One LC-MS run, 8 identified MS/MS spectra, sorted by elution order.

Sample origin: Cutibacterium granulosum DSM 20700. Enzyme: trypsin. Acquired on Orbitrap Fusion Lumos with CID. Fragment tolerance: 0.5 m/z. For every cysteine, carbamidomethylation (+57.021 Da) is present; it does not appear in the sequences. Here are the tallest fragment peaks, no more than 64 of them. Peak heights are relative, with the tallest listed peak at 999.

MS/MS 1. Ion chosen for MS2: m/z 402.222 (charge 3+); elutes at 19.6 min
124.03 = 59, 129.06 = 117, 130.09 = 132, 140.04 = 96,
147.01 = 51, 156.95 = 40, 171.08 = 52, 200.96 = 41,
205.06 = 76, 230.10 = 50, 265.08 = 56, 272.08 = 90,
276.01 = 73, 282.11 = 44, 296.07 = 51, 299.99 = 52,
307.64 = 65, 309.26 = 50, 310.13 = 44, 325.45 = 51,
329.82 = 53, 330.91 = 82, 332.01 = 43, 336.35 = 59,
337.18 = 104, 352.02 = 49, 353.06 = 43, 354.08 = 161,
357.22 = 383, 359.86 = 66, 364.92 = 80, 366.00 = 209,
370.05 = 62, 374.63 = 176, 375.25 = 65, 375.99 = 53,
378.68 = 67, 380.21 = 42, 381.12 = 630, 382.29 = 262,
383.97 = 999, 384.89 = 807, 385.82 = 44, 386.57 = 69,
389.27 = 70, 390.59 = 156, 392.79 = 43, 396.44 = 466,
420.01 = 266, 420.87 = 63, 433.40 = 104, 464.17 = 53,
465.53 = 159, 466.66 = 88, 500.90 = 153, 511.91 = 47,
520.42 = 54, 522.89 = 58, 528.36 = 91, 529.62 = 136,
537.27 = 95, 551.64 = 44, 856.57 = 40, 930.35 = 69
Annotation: 147.01 (y1), 380.21 (y6^2), 500.90 (y9^2), 205.06 (b2), 276.01 (b3), 930.35 (b9), 129.06 (y1-H2O), 130.09 (y1-NH3), 364.92 (b7-H2O^2), 465.53 (y8^2 or b9^2), 529.62 (y10^2 or b10^2), 396.44 (prec-H2O^3)
Proposed sequence: M(+15.99)GAAVYHALKK
Confidence: 0.90

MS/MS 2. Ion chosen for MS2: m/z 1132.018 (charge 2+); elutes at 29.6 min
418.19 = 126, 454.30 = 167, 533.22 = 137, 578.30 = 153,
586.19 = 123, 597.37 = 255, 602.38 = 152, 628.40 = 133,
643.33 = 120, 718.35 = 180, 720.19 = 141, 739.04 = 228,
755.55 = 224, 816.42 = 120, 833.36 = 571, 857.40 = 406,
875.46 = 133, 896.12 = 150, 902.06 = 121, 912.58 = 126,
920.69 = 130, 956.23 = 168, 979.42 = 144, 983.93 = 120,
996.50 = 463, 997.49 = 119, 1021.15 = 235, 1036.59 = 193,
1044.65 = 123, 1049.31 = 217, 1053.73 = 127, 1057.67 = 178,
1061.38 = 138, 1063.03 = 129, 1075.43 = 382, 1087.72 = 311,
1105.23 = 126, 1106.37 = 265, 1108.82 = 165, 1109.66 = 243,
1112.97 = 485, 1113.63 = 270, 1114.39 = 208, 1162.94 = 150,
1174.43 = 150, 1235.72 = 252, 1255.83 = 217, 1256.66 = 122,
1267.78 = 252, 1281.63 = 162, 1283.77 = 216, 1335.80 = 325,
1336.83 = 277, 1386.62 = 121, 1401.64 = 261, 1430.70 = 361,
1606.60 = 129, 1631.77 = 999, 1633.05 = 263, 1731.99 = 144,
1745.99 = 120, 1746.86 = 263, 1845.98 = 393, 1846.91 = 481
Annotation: 418.19 (y4), 533.22 (y5), 833.36 (y7), 996.50 (y8), 1335.80 (y11), 1631.77 (y15), 1745.99 (y16), 1846.91 (y17), 1075.43 (y20^2), 857.40 (b9), 1267.78 (b13), 1430.70 (b14), 1845.98 (b17), 979.42 (y8-NH3), 1113.63 (b12-NH3), 816.42 (y7-NH3 or y15^2), 997.49 (y8 iso1), 1336.83 (y11 iso1)
Proposed sequence: LATMTNPAGATTHYHYDADGR
Confidence: 0.99

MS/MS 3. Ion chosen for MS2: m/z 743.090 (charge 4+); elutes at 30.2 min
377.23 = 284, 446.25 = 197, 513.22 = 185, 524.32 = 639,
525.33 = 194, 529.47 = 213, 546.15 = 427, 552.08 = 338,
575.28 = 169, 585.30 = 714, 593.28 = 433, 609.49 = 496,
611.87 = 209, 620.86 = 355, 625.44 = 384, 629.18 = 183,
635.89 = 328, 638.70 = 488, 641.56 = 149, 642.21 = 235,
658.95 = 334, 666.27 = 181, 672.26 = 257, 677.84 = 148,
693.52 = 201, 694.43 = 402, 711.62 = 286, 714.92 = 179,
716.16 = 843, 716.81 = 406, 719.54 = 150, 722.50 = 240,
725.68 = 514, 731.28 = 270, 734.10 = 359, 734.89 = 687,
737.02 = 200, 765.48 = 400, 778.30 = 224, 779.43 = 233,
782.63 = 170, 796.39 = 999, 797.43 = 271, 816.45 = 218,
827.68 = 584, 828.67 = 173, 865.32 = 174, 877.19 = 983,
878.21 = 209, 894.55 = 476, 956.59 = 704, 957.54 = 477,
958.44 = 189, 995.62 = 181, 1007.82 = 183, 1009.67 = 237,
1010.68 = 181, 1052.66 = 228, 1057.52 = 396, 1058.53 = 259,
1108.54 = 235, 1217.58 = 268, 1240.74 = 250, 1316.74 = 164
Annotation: 377.23 (y3), 524.32 (y4), 625.44 (y5), 796.39 (y7), 956.59 (y8), 1057.52 (y9), 529.47 (y9^2), 1217.58 (y10), 609.49 (y10^2), 1316.74 (y11), 658.95 (y11^2), 827.68 (b14^2), 552.08 (b14^3), 877.19 (b15^2), 585.30 (b15^3), 638.70 (b16^3), 1007.82 (b17^2), 672.26 (b17^3), 725.68 (b18^3), 782.63 (b20^3), 779.43 (y7-NH3), 525.33 (y4 iso1), 797.43 (y7 iso1), 957.54 (y8 iso1), 1058.53 (y9 iso1)
Proposed sequence: M(+15.99)KQGIHPDYHETTVVCTCGNTFTTR
Confidence: 0.90

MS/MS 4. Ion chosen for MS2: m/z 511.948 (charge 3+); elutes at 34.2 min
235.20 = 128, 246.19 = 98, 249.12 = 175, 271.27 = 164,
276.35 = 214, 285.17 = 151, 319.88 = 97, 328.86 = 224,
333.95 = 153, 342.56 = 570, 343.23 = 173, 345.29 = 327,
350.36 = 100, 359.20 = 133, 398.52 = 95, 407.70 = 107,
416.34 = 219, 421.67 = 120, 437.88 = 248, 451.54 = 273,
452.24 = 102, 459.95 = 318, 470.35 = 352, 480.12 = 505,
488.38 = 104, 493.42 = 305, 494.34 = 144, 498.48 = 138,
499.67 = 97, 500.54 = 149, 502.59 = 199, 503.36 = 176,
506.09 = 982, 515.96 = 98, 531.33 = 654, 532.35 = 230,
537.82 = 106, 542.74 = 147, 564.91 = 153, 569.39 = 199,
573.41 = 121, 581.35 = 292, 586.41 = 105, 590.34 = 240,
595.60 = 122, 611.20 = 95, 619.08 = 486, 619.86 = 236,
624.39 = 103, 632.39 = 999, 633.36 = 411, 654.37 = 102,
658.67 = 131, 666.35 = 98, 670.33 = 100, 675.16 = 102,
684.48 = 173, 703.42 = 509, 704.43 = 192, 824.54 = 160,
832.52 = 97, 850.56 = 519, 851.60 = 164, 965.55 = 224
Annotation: 246.19 (y2), 345.29 (y3), 531.33 (y4), 632.39 (y5), 703.42 (y6), 850.56 (y7), 965.55 (y8), 459.95 (y12^3), 470.35 (b4), 569.39 (b5), 684.48 (b6), 342.56 (b6^2), 416.34 (b7^2), 502.59 (b9^2), 595.60 (b10^2), 493.42 (b9-H2O^2), 506.09 (prec-H2O^3), 532.35 (y4 iso1), 633.36 (y5 iso1), 704.43 (y6 iso1), 851.60 (y7 iso1)
Proposed sequence: RANKVDFATWVAR
Confidence: 0.99

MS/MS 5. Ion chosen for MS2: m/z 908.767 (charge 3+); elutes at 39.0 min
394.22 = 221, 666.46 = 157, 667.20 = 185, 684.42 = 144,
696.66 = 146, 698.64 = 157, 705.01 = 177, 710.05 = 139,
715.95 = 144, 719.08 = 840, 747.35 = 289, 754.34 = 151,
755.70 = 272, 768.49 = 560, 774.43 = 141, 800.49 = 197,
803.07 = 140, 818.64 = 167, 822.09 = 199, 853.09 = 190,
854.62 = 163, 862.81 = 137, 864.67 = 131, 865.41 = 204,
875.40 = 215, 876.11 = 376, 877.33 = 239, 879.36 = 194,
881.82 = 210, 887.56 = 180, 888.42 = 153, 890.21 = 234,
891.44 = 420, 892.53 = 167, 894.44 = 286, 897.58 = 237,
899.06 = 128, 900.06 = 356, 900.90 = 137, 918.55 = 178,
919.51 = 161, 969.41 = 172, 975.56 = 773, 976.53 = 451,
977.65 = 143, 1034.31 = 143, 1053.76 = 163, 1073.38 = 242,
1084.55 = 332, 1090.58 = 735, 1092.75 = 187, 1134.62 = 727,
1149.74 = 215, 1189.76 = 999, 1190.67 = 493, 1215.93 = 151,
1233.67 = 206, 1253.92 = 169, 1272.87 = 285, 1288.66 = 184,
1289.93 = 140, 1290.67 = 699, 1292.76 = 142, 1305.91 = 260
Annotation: 747.35 (y7), 918.55 (y9), 975.56 (y10), 1090.58 (y11), 1189.76 (y12), 1288.66 (y13), 1084.55 (y22^2), 969.41 (b9), 719.08 (b14^2), 768.49 (b15^2), 875.40 (b17^2), 1053.76 (b22^2), 710.05 (b14-H2O^2), 976.53 (y10 iso1), 1190.67 (y12 iso1)
Proposed sequence: VAEQEGAHFAASTHVVDGGNGAMELAR
Confidence: 0.90

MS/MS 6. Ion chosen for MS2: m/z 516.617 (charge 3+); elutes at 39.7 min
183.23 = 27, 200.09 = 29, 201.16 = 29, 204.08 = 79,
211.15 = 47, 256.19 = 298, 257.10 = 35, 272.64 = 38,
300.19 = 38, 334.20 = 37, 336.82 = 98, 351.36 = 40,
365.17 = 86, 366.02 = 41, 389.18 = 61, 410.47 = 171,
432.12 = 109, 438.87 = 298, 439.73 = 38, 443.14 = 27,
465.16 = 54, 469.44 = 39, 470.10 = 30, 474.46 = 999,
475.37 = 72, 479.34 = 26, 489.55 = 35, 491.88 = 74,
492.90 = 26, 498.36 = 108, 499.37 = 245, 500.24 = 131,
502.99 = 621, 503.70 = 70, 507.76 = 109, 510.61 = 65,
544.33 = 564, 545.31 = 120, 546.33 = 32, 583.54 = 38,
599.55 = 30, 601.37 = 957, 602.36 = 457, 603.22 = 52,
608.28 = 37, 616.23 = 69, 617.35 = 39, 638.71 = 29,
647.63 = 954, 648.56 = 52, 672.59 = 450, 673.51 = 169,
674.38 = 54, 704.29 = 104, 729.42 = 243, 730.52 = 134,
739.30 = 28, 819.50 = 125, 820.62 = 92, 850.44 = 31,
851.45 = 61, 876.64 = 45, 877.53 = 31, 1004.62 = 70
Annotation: 204.08 (y2), 544.33 (y6), 272.64 (y6^2), 601.37 (y7), 336.82 (y8^2), 819.50 (y9), 410.47 (y9^2), 647.63 (y14^2), 729.42 (b7), 876.64 (b8), 438.87 (b8^2), 474.46 (b9^2), 1004.62 (b10), 502.99 (b10^2), 365.17 (b7^2 or b4-NH3), 672.59 (y8 or b14^2), 545.31 (y6 iso1), 602.36 (y7 iso1), 730.52 (b7 iso1), 877.53 (b8 iso1)
Proposed sequence: RPAGSFIFAGPSGVGK
Confidence: 0.99

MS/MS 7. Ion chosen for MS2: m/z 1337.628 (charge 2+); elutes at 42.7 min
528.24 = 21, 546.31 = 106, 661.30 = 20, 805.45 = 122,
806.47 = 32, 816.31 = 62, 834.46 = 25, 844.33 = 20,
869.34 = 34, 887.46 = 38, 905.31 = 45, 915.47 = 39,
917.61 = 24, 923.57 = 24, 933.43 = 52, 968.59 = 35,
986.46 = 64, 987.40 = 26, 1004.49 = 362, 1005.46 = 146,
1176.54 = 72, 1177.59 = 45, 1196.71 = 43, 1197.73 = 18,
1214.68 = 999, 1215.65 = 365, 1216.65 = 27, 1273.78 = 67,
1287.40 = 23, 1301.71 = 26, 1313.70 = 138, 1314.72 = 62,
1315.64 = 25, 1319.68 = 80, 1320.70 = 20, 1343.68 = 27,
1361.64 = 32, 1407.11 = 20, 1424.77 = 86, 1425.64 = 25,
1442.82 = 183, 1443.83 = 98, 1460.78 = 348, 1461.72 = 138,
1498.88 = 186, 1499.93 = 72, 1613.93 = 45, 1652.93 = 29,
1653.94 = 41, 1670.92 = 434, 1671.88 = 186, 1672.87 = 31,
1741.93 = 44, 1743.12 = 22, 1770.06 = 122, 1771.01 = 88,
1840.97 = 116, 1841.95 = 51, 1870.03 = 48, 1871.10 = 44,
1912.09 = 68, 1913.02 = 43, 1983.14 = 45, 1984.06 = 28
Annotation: 546.31 (y6), 661.30 (y7), 805.45 (y9), 933.43 (y10), 1214.68 (y13), 1313.70 (y14), 1498.88 (y16), 1613.93 (y17), 1670.92 (y18), 1770.06 (y19), 1840.97 (y20), 1912.09 (y21), 1983.14 (y22), 834.46 (b11), 905.31 (b12), 1176.54 (b15), 1361.64 (b17), 1460.78 (b18), 1741.93 (b21), 1870.03 (b22), 915.47 (y10-H2O), 1196.71 (y13-H2O), 1424.77 (y15-NH3), 816.31 (b11-H2O), 887.46 (b12-H2O), 1343.68 (b17-H2O), 1442.82 (b18-H2O), 1004.49 (y11 or b13), 1177.59 (b15 iso1), 1215.65 (y13 iso1), 1314.72 (y14 iso1), 1425.64 (y15-NH3 iso1), 1443.83 (b18-H2O iso1), 1461.72 (b18 iso1), 1499.93 (y16 iso1), 1671.88 (y18 iso1), 1743.12 (b21 iso1), 1771.01 (y19 iso1), 1871.10 (b22 iso1), 1913.02 (y21 iso1), 1984.06 (y22 iso1)
Proposed sequence: MSGGSSGGAAAAVGDGQVPIAQGSDGGGSIR
Confidence: 0.90

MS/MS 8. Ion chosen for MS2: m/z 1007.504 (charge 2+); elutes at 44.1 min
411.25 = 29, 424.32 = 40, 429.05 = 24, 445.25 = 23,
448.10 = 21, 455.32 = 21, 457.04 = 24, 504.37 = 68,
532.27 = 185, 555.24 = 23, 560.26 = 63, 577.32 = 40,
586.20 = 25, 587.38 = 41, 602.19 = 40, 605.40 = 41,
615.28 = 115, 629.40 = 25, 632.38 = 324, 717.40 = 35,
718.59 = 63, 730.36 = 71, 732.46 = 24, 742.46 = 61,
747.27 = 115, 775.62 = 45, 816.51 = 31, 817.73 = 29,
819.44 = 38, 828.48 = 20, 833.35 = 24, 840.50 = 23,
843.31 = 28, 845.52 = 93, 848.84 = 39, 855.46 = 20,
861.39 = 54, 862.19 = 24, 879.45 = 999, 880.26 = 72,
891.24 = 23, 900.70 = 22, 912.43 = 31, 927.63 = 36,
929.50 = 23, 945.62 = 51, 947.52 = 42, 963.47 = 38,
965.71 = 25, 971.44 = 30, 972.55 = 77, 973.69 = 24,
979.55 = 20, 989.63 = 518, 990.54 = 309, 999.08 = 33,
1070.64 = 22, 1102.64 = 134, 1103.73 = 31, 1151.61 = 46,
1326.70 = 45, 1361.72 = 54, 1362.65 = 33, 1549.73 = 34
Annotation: 717.40 (y6), 845.52 (y8), 1102.64 (y11), 1361.72 (y14), 747.27 (y15^2), 1549.73 (y16), 912.43 (b9), 1070.64 (b11), 828.48 (y8-NH3), 927.63 (y9-NH3), 504.37 (b5-H2O), 1151.61 (b12-H2O), 1103.73 (y11 iso1), 1362.65 (y14 iso1)
Proposed sequence: AVFFGMGSDGTVGANKNTIK
Confidence: 0.90